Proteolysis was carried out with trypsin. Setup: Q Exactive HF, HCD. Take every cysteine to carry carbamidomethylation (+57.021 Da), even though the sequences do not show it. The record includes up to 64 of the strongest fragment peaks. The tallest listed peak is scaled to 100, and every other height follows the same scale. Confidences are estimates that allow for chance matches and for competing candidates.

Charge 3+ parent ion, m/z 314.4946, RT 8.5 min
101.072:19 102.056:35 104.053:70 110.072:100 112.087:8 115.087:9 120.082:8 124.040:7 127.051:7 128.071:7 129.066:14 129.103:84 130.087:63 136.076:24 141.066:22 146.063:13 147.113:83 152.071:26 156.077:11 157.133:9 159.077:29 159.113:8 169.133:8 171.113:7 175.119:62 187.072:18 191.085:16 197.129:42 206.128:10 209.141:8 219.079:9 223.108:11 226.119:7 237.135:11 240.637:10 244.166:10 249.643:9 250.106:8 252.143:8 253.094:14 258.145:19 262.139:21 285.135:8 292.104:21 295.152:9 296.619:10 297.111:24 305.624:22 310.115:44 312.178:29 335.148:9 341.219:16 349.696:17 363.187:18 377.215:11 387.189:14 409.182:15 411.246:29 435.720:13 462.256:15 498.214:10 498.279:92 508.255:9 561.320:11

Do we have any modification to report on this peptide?
No.

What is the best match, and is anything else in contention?
AGDHVVTDK (prob. 99%)

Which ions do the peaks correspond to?
147.113,y1 +K
262.139,y2 +D
363.187,y3 +T
462.256,y4 +V
561.320,y5 +V
349.696,y6^2 +H
435.720,y8^2 +GD
129.066,b2 +AG
129.103,y1-18
130.087,y1-17
101.072,a2
310.115,internal GDH
409.182,internal GDHV
110.072,immonium H

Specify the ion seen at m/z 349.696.
That peak, m/z 349.696, is y6^2: the last 6 residues (HVVTDK), charge 2+.

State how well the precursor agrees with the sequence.
The error is +0.6 ppm relative to the theoretical m/z of 314.4944.

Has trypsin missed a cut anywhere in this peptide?
No site was missed.

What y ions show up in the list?
y1, y2, y3, y4, y5, y6 and y8.